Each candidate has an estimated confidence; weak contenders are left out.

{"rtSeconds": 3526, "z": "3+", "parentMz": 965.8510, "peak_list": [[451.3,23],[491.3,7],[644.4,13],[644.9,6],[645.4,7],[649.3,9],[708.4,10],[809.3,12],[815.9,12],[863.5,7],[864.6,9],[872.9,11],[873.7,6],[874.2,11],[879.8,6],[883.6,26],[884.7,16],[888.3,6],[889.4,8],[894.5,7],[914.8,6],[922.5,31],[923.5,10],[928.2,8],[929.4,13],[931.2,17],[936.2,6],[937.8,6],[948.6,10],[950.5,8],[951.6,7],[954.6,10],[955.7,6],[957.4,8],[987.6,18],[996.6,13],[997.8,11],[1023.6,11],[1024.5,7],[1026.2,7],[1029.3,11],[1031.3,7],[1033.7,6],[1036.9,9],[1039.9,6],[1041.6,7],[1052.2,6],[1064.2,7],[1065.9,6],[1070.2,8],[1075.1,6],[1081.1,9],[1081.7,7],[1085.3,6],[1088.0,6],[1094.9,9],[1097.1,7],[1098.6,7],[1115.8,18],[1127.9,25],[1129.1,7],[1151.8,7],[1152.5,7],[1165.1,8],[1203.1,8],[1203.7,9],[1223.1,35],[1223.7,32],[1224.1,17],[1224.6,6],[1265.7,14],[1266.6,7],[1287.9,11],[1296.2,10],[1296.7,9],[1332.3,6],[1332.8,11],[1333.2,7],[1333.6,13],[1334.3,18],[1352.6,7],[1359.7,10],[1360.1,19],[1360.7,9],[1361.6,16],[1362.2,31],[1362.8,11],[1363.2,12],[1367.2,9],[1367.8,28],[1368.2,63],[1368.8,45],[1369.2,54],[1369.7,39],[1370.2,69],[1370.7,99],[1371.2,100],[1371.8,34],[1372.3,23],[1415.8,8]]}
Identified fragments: 451.3 y1 +K[TMTpro], 883.6 y2 +K[TMTpro], 996.6 y3 +L, 1127.9 y4 +M, 1287.9 y5 +C[Carbamidomethyl], 644.4 y5^2+, 1415.8 y6 +Q, 708.4 y6^2+, 815.9 y8^2+ +SQ, 872.9 y9^2+ +N, 987.6 y11^2+ +TQ, 1203.1 y15^2+, 491.3 b2 +[TMTpro]-GE, 649.3 b4 +GT, 809.3 b5 +C[Carbamidomethyl], 922.5 b6 +I, 1023.6 b7 +T, 1151.8 b8 +Q, 1265.7 b9 +N, 1352.6 b10 +S, 950.5 b14^2+, 1223.1 b16^2+ +LK[TMTpro], 884.7 y2 isotope, 923.5 b6 isotope, 1024.5 b7 isotope, 1266.6 b9 isotope
Interpretation: [TMTpro]-GEGTC[Carbamidomethyl]ITQNSQQC[Carbamidomethyl]MLK[TMTpro]K[TMTpro] [99%]
Molecular formula: C102[13C]21H210N28[15N]6O38S3
Precursor error: +2.7 ppm
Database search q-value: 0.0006
Observed mass: 2894.531 Da
Residues whose order the peaks leave open: G1-E2, G3-T4

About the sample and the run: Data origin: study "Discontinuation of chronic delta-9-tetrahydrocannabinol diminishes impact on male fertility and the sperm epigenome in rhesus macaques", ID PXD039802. The sample derives from Macaca mulatta. Experimental condition: run type: fraction series; material: seminal fluid; mixed conditions: pre-THC, moderate THC, heavy THC and post-discontinuation samples plus pooled reference. The enzyme used for digestion was trypsin. Instrument for these spectra: Orbitrap Fusion. Fragments were measured at unit resolution, so match them within 0.5 m/z.